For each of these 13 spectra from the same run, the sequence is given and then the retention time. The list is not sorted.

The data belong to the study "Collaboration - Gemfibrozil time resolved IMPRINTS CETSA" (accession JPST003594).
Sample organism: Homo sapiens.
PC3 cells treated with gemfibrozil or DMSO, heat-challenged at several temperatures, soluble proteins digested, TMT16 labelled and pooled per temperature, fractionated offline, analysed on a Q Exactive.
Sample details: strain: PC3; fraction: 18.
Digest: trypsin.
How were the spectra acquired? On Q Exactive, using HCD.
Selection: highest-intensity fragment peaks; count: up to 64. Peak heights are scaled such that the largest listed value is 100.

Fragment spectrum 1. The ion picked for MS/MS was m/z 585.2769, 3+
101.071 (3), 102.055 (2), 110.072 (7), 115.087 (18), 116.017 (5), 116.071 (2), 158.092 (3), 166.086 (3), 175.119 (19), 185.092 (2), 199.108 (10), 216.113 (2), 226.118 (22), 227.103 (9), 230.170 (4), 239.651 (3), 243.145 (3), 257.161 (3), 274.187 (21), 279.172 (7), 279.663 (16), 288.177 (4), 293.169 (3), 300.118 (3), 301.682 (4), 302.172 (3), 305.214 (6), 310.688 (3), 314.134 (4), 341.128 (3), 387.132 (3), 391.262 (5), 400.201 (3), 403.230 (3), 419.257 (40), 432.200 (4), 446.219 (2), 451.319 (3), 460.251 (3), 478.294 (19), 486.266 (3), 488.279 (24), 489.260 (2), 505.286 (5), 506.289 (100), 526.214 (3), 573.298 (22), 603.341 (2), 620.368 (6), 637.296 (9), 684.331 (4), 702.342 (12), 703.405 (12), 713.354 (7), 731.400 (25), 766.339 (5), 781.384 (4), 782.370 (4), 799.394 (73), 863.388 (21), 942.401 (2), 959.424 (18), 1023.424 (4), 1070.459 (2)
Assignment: (tmtpro)-NSPQC(cam)PESM(ox)EVR (confident, 99%)
Fragment annotation:
- 101.071: imm Q
- 102.055: imm E
- 158.092: y(1)-NH3
- 175.119: y(1)
- 185.092: SP internal
- 199.108: PE-CO internal
- 226.118: PQ internal
- 227.103: PE internal
- 257.161: y(2)-NH3
- 274.187: y(2)
- 305.214: whole tag
- 314.134: PES internal
- 387.132: C(cam)PE internal
- 391.262: a(1)
- 400.201: y(7)-CH4SO++
- 403.230: y(3)
- 419.257: b(1)
- 432.200: y(7)++
- 478.294: a(2)
- 486.266: y(4)-CH4SO
- 488.279: b(2)-H2O
- 489.260: b(2)-NH3
- 506.289: b(2)
- 573.298: y(5)-CH4SO
- 603.341: b(3)
- 637.296: y(5)
- 702.342: y(6)-CH4SO
- 703.405: a(4)
- 731.400: b(4)
- 766.339: y(6)
- 799.394: y(7)-CH4SO
- 863.388: y(7)
- 959.424: y(8)-CH4SO
- 1023.424: y(8)
Eluted at 27.4 min

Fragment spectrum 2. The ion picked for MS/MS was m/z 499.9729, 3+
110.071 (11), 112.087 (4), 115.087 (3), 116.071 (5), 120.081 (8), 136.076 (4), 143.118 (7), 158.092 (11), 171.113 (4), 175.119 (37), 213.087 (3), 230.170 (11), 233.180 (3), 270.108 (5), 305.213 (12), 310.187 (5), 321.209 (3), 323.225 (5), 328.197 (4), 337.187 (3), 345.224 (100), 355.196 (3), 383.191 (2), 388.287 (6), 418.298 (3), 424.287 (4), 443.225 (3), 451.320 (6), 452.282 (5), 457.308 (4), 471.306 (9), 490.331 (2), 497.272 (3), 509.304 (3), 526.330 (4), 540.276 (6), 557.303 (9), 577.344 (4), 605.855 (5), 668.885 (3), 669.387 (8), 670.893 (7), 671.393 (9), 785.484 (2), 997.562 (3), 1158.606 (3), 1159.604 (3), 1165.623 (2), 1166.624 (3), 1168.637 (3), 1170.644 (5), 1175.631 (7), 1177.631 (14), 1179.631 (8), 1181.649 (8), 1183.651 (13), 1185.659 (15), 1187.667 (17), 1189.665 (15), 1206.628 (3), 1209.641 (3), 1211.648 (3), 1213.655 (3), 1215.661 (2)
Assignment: (tmtpro)-FGK(tmtpro)PDGLR (confident, 99%)
Fragment annotation:
- 112.087: imm R-NH3
- 120.081: imm F
- 143.118: GL-CO internal
- 158.092: y(1)-NH3
- 171.113: GL internal
- 175.119: y(1)
- 213.087: PD internal
- 270.108: PDG internal
- 305.213: whole tag
- 328.197: y(3)-NH3
- 345.224: y(3)
- 383.191: PDGL internal
- 424.287: a(1)
- 443.225: y(4)-NH3
- 452.282: b(1)
- 471.306: b(3)++
- 490.331: GK(tmtpro) internal
- 509.304: b(2)
- 540.276: y(5)-NH3
- 557.303: y(5)
- 577.344: b(5)++
- 605.855: b(6)++
Eluted at 40.2 min

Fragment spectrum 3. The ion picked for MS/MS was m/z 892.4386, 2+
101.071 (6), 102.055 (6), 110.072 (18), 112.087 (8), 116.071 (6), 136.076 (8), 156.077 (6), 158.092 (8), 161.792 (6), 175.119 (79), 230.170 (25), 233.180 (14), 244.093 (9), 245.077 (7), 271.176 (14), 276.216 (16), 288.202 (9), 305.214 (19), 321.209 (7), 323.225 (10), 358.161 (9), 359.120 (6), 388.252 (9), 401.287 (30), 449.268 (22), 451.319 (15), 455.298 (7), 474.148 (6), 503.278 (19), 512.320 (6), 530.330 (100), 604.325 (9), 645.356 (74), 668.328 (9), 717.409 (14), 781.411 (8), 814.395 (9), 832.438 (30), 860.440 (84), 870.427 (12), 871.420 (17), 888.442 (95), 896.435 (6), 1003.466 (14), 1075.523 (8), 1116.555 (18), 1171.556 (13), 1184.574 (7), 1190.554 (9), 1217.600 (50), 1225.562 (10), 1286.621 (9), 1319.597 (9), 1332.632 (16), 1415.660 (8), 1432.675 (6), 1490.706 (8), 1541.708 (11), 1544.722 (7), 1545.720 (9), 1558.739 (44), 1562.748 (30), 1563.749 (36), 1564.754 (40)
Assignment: (tmtpro)-M(ox)DTIDQDDELIR (confident, 99%)
Fragment annotation:
- 101.071: imm Q
- 102.055: imm E
- 112.087: imm R-NH3
- 158.092: y(1)-NH3
- 175.119: y(1)
- 244.093: DQ internal
- 245.077: DE internal
- 271.176: y(2)-NH3
- 288.202: y(2)
- 305.214: whole tag
- 358.161: DEL internal
- 359.120: DQD internal
- 401.287: y(3)
- 474.148: DQDD internal
- 503.278: b(2)-CH4SO
- 512.320: y(4)-H2O
- 530.330: y(4)
- 604.325: b(3)-CH4SO
- 645.356: y(5)
- 668.328: b(3)
- 717.409: b(4)-CH4SO
- 781.411: b(4)
- 832.438: b(5)-CH4SO
- 860.440: parent-CH4SO++
- 870.427: y(7)-H2O
- 871.420: y(7)-NH3
- 888.442: y(7)
- 896.435: b(5)
- 1003.466: y(8)
- 1075.523: b(7)-CH4SO
- 1116.555: y(9)
- 1190.554: b(8)-CH4SO
- 1217.600: y(10)
- 1319.597: b(9)-CH4SO
- 1332.632: y(11)
- 1432.675: b(10)-CH4SO
Eluted at 47.3 min

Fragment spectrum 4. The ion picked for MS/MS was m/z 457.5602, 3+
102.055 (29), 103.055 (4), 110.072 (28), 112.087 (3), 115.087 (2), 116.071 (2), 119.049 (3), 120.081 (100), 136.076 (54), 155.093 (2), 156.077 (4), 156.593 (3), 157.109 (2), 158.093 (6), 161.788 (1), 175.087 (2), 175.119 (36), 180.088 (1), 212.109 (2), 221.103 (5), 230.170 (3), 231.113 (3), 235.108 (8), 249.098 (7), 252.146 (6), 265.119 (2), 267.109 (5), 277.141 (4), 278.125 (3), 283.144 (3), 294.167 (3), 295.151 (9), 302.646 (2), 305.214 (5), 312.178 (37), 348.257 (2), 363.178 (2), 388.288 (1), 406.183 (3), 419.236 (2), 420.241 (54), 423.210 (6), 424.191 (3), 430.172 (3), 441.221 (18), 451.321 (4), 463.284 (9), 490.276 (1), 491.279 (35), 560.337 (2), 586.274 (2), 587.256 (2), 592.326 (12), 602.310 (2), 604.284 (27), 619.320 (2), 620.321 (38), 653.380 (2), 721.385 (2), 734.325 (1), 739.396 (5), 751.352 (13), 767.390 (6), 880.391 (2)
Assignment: (tmtpro)-DAEFYEHR (confident, 99%)
Fragment annotation:
- 102.055: imm E
- 110.072: imm H
- 112.087: imm R-NH3
- 120.081: imm F
- 136.076: imm Y
- 156.593: y(2)++
- 157.109: y(1)-H2O
- 158.093: y(1)-NH3
- 175.119: y(1)
- 212.109: y(3)-H2O++
- 249.098: EH-H2O internal
- 267.109: EH internal
- 294.167: y(2)-H2O
- 295.151: y(2)-NH3
- 302.646: y(4)++
- 305.214: whole tag
- 312.178: y(2)
- 420.241: b(1)
- 423.210: y(3)-H2O
- 424.191: y(3)-NH3
- 430.172: YEH internal
- 441.221: y(3)
- 463.284: a(2)
- 491.279: b(2)
- 586.274: y(4)-H2O
- 587.256: y(4)-NH3
- 592.326: a(3)
- 602.310: b(3)-H2O
- 604.284: y(4)
- 620.321: b(3)
- 734.325: y(5)-NH3
- 739.396: a(4)
- 751.352: y(5)
- 767.390: b(4)
- 880.391: y(6)
Eluted at 31.5 min

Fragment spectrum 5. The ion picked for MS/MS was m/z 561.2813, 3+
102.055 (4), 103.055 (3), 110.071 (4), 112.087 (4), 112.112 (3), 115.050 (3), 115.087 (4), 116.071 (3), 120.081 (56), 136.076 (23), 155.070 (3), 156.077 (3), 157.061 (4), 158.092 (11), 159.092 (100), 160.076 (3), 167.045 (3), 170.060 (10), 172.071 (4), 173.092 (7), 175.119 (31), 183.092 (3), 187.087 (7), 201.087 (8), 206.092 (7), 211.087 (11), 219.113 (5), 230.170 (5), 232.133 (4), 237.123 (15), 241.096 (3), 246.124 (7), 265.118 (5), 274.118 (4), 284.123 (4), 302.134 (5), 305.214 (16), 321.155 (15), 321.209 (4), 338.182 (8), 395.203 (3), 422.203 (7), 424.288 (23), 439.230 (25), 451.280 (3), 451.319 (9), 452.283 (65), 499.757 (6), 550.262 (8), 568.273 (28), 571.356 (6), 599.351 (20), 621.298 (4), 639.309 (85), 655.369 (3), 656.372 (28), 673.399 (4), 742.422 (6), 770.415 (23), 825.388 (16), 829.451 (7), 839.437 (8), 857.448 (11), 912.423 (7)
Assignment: (tmtpro)-FFGNSWAETYR (confident, 99%)
Fragment annotation:
- 102.055: imm E
- 112.087: imm R-NH3
- 120.081: imm F
- 136.076: imm Y
- 158.092: y(1)-NH3
- 159.092: imm W
- 172.071: GN internal
- 173.092: AE-CO internal
- 175.119: y(1)
- 201.087: AE internal
- 237.123: TY-CO internal
- 246.124: SW-CO internal
- 265.118: TY internal
- 274.118: SW internal
- 284.123: AET-H2O internal
- 302.134: AET internal
- 305.214: whole tag
- 321.155: y(2)-NH3
- 338.182: y(2)
- 422.203: y(3)-NH3
- 424.288: a(1)
- 439.230: y(3)
- 452.283: b(1)
- 550.262: y(4)-H2O
- 568.273: y(4)
- 571.356: a(2)
- 599.351: b(2)
- 621.298: y(5)-H2O
- 639.309: y(5)
- 656.372: b(3)
- 742.422: a(4)
- 770.415: b(4)
- 825.388: y(6)
- 829.451: a(5)
- 839.437: b(5)-H2O
- 857.448: b(5)
- 912.423: y(7)
Eluted at 59.1 min

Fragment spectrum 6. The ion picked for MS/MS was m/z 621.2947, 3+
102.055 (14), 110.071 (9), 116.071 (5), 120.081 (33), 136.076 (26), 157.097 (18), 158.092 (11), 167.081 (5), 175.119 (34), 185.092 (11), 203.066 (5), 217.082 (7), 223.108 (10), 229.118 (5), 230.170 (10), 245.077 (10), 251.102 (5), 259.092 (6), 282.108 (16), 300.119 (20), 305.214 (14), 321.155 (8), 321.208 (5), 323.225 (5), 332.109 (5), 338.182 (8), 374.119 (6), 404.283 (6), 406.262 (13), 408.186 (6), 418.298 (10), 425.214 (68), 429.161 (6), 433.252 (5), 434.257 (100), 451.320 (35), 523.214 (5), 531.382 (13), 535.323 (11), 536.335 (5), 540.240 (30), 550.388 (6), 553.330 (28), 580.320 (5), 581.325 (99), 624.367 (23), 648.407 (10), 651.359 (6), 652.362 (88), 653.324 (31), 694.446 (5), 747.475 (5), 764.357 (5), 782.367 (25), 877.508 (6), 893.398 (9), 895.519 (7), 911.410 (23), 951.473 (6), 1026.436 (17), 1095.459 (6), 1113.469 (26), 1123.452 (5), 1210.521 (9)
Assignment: (tmtpro)-EFAPSDEELDSYR (confident, 99%)
Fragment annotation:
- 102.055: imm E
- 120.081: imm F
- 136.076: imm Y
- 157.097: PS-CO internal
- 158.092: y(1)-NH3
- 167.081: PS-H2O internal
- 175.119: y(1)
- 185.092: PS internal
- 203.066: SD internal
- 217.082: DE-CO internal
- 223.108: SY-CO internal
- 229.118: LD internal
- 245.077: DE internal
- 251.102: SY internal
- 259.092: EE internal
- 282.108: PSD-H2O internal
- 300.119: PSD internal
- 305.214: whole tag
- 321.155: y(2)-NH3
- 332.109: SDE internal
- 338.182: y(2)
- 374.119: DEE internal
- 406.262: a(1)
- 408.186: y(3)-NH3
- 425.214: y(3)
- 429.161: PSDE internal
- 434.257: b(1)
- 523.214: y(4)-NH3
- 540.240: y(4)
- 553.330: a(2)
- 581.325: b(2)
- 624.367: a(3)
- 652.362: b(3)
- 653.324: y(5)
- 764.357: y(6)-H2O
- 782.367: y(6)
- 893.398: y(7)-H2O
- 911.410: y(7)
- 951.473: b(6)
- 1026.436: y(8)
- 1095.459: y(9)-H2O
- 1113.469: y(9)
- 1210.521: y(10)
Eluted at 49.9 min

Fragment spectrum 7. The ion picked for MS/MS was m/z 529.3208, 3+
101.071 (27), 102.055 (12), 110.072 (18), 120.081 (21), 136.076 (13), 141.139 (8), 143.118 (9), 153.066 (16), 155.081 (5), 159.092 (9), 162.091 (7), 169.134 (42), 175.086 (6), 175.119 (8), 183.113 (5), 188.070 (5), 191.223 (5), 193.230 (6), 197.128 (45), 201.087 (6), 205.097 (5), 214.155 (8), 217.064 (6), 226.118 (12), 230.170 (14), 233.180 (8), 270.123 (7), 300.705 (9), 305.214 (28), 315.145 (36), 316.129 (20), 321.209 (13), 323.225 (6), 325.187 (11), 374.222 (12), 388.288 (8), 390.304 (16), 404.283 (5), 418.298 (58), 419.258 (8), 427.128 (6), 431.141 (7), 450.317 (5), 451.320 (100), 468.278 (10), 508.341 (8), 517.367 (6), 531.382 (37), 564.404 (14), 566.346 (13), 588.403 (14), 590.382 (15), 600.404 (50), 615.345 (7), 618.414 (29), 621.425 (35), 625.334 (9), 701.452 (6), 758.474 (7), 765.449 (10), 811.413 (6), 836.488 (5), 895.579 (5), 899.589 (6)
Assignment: (tmtpro)-ILSM(ox)AEGIK(tmtpro) (confident, 99%)
Fragment annotation:
- 102.055: imm E
- 305.214: whole tag
- 390.304: a(1)
- 418.298: b(1)
- 451.320: y(1)
- 531.382: b(2)
- 564.404: y(2)
- 600.404: b(3)-H2O
- 618.414: b(3)
- 621.425: y(3)
- 701.452: b(4)-CH4SO
- 765.449: b(4)
- 836.488: b(5)
Eluted at 52.0 min

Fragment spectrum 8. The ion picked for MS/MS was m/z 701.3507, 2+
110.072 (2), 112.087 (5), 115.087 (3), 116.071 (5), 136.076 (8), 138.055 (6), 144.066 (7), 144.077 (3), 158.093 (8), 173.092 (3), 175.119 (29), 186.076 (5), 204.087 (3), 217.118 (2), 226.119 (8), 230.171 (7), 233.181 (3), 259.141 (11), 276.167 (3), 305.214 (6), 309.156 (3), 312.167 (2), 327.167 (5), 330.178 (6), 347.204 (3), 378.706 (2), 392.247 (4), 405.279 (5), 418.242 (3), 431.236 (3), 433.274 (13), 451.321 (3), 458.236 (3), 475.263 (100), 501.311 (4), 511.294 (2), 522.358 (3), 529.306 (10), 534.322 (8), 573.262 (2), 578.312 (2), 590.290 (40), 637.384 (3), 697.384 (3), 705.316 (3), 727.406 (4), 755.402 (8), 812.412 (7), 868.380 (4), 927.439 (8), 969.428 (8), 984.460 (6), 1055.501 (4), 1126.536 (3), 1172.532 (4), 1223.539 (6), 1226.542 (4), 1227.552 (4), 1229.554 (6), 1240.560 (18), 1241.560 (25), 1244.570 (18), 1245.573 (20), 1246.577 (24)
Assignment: (tmtpro)-QTYDDGAATR (confident, 99%)
Fragment annotation:
- 112.087: imm R-NH3
- 136.076: imm Y
- 158.093: y(1)-NH3
- 173.092: AT internal
- 175.119: y(1)
- 259.141: y(2)-NH3
- 276.167: y(2)
- 305.214: whole tag
- 330.178: y(3)-NH3
- 347.204: y(3)
- 405.279: a(1)
- 418.242: y(4)
- 433.274: b(1)
- 458.236: y(5)-NH3
- 475.263: y(5)
- 534.322: b(2)
- 573.262: y(6)-NH3
- 590.290: y(6)
- 697.384: b(3)
- 705.316: y(7)
- 812.412: b(4)
- 868.380: y(8)
- 927.439: b(5)
- 969.428: y(9)
- 984.460: b(6)
- 1055.501: b(7)
- 1126.536: b(8)
Eluted at 26.1 min

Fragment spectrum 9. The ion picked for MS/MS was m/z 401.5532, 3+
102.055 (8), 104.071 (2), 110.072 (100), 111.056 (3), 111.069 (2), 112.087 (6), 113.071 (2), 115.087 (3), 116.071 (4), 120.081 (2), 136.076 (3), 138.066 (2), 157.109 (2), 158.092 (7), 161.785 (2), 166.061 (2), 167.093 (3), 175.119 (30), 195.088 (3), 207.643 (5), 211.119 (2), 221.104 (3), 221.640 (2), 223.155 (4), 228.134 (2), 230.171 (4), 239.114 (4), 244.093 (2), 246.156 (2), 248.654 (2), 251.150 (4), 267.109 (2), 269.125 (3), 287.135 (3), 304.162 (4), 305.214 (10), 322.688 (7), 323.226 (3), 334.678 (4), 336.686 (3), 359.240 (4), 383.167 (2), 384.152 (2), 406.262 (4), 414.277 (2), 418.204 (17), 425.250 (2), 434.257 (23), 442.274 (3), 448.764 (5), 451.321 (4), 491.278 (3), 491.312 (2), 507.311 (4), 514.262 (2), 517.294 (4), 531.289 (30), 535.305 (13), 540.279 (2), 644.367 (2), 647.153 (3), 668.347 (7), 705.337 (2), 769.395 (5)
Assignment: (tmtpro)-ETHLNER (confident, 99%)
Fragment annotation:
- 102.055: imm E
- 110.072: imm H
- 112.087: imm R-NH3
- 157.109: y(1)-H2O
- 158.092: y(1)-NH3
- 175.119: y(1)
- 211.119: TH-CO internal
- 221.104: TH-H2O internal
- 223.155: HL-CO internal
- 228.134: LN internal
- 239.114: TH internal
- 244.093: NE internal
- 251.150: HL internal
- 287.135: y(2)-NH3
- 304.162: y(2)
- 305.214: whole tag
- 334.678: y(5)++
- 336.686: b(3)++
- 406.262: a(1)
- 418.204: y(3)
- 434.257: b(1)
- 507.311: a(2)
- 514.262: y(4)-NH3
- 517.294: b(2)-H2O
- 531.289: y(4)
- 535.305: b(2)
- 644.367: a(3)
- 668.347: y(5)
- 769.395: y(6)
Eluted at 19.0 min

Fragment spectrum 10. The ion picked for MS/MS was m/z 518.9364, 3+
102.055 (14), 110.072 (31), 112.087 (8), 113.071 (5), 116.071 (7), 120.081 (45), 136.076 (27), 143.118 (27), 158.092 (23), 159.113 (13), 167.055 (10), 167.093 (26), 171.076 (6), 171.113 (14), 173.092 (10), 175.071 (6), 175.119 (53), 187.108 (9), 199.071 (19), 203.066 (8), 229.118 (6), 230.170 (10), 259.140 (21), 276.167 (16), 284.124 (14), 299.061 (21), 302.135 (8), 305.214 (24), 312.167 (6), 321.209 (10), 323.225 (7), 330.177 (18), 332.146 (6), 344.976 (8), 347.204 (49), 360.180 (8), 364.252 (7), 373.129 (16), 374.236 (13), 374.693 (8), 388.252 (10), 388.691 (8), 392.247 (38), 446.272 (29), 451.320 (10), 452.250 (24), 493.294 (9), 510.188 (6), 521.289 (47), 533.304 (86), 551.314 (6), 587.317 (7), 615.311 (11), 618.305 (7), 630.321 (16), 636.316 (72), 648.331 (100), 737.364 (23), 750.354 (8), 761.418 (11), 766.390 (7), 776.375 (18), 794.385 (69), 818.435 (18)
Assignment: (tmtpro)-SEDTGLDSVATR (confident, 99%)
Fragment annotation:
- 102.055: imm E
- 112.087: imm R-NH3
- 143.118: GL-CO internal
- 158.092: y(1)-NH3
- 159.113: SV-CO internal
- 171.113: GL internal
- 173.092: AT internal
- 175.071: DS-CO internal
- 175.119: y(1)
- 187.108: SV internal
- 203.066: DS internal
- 229.118: LD internal
- 259.140: y(2)-NH3
- 276.167: y(2)
- 284.124: DSV-H2O internal
- 302.135: DSV internal
- 305.214: whole tag
- 330.177: y(3)-NH3
- 347.204: y(3)
- 364.252: a(1)
- 392.247: b(1)
- 446.272: y(4)
- 493.294: a(2)
- 521.289: b(2)
- 533.304: y(5)
- 618.305: b(3)-H2O
- 630.321: y(6)-H2O
- 636.316: b(3)
- 648.331: y(6)
- 737.364: b(4)
- 761.418: y(7)
- 766.390: a(5)
- 776.375: b(5)-H2O
- 794.385: b(5)
- 818.435: y(8)
Eluted at 37.7 min

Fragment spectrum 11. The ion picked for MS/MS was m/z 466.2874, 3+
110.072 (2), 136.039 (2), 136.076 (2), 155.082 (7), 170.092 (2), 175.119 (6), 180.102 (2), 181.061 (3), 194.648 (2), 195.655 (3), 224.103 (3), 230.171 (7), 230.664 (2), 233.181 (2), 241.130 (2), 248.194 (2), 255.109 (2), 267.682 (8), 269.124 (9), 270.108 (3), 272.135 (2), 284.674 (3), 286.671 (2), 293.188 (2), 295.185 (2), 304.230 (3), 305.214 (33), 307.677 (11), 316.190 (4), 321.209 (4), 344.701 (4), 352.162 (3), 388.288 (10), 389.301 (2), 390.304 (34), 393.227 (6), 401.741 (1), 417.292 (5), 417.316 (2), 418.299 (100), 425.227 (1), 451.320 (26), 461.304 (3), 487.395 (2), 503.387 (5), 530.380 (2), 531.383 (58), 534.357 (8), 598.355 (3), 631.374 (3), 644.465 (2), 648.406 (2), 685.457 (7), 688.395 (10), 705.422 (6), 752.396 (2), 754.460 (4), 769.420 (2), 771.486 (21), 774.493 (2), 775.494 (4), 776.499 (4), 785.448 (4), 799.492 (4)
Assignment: (tmtpro)-ILPGNM(ox)K(tmtpro) (confident, 99%)
Fragment annotation:
- 155.082: PG internal
- 269.124: PGN internal
- 305.214: whole tag
- 390.304: a(1)
- 418.299: b(1)
- 425.227: y(5)-NH3++
- 451.320: y(1)
- 503.387: a(2)
- 531.383: b(2)
- 534.357: y(2)-CH4SO
- 598.355: y(2)
- 685.457: b(4)
- 705.422: y(4)-CH4SO
- 752.396: y(4)-NH3
- 769.420: y(4)
- 799.492: b(5)
Eluted at 43.8 min

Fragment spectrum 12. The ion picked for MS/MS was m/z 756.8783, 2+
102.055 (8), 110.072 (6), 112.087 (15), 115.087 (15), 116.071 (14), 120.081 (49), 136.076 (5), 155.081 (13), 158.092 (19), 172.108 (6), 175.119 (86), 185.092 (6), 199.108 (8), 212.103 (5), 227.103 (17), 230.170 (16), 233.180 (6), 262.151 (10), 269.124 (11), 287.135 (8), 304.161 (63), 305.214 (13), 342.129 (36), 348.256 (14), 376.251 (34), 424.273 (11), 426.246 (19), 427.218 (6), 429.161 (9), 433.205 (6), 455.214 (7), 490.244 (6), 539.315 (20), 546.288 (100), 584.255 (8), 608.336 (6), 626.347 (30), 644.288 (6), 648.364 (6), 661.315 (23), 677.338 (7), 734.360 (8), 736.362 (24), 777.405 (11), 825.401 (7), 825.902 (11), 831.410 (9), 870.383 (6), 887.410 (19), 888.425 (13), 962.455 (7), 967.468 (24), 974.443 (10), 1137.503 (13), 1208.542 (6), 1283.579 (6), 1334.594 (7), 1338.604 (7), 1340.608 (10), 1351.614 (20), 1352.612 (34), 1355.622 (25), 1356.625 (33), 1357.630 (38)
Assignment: (tmtpro)-AYSPEDLEER (confident, 99%)
Fragment annotation:
- 102.055: imm E
- 112.087: imm R-NH3
- 136.076: imm Y
- 158.092: y(1)-NH3
- 175.119: y(1)
- 185.092: SP internal
- 199.108: PE-CO internal
- 227.103: PE internal
- 287.135: y(2)-NH3
- 304.161: y(2)
- 305.214: whole tag
- 342.129: PED internal
- 348.256: a(1)
- 376.251: b(1)
- 429.161: SPED internal
- 433.205: y(3)
- 455.214: PEDL internal
- 539.315: b(2)
- 546.288: y(4)
- 584.255: PEDLE internal
- 608.336: b(3)-H2O
- 626.347: b(3)
- 644.288: y(5)-NH3
- 661.315: y(5)
- 870.383: y(7)-NH3
- 887.410: y(7)
- 967.468: b(6)
- 974.443: y(8)
- 1137.503: y(9)
Eluted at 41.6 min

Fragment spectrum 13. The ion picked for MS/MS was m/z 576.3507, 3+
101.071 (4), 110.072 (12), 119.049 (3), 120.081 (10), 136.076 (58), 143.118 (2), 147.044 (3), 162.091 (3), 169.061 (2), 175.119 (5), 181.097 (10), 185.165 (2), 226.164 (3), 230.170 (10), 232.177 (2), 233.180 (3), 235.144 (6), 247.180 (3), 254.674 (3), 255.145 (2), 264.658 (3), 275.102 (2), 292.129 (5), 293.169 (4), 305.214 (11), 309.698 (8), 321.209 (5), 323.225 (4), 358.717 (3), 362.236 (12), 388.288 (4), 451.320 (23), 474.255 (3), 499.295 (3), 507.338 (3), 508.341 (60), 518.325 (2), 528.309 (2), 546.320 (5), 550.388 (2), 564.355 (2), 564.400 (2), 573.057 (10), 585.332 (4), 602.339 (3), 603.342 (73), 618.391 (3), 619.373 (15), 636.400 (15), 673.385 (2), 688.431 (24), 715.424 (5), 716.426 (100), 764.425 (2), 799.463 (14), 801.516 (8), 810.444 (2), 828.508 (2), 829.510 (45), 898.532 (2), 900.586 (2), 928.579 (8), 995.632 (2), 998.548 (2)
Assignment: (tmtpro)-GPSGLLVYQGK(tmtpro) (confident, 99%)
Fragment annotation:
- 101.071: imm Q
- 136.076: imm Y
- 226.164: y(1)++
- 254.674: y(2)++
- 292.129: YQ internal
- 305.214: whole tag
- 362.236: b(1)
- 451.320: y(1)
- 508.341: y(2)
- 518.325: a(3)
- 528.309: b(3)-H2O
- 546.320: b(3)
- 585.332: b(4)-H2O
- 603.342: b(4)
- 618.391: y(3)-H2O
- 619.373: y(3)-NH3
- 636.400: y(3)
- 688.431: a(5)
- 716.426: b(5)
- 799.463: y(4)
- 801.516: a(6)
- 829.510: b(6)
- 898.532: y(5)
- 900.586: a(7)
- 928.579: b(7)
Eluted at 52.8 min